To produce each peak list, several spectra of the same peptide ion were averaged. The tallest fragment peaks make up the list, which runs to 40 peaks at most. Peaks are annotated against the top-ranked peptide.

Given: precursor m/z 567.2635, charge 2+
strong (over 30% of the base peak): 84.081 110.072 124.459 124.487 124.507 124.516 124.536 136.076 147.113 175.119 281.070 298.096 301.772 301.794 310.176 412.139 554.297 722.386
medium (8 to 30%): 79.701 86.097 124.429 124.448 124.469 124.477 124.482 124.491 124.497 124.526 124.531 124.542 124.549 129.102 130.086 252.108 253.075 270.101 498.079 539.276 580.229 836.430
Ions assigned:
y1 +K 147.11
y2 +Y 310.18
y4 +PF 554.30
y6 +PA 722.39
y7 +N 836.43
b2 +C[+57.0215]H 298.10
b3 +N 412.14
b5 +PA 580.23
y1-H2O 129.10
y1-NH3 130.09
a2 270.10
HN internal 252.11
immonium K-NH3 84.08
immonium H 110.07
immonium Y 136.08
First choice: C[+57.0215]HNPAPFYK, 0.99
Modified residues: carbamidomethylation on C1
Molecular formula: C52H72N14O13S
Monoisotopic mass: 1132.5124 Da
Matched intensity: 48%
Bond coverage: 5 of 8
Organism: Escherichia coli
Order taken from the database: C1-H2, P4-A5, P6-F7

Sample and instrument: The origin of the sample is Escherichia coli. The data were collected using HCD fragmentation.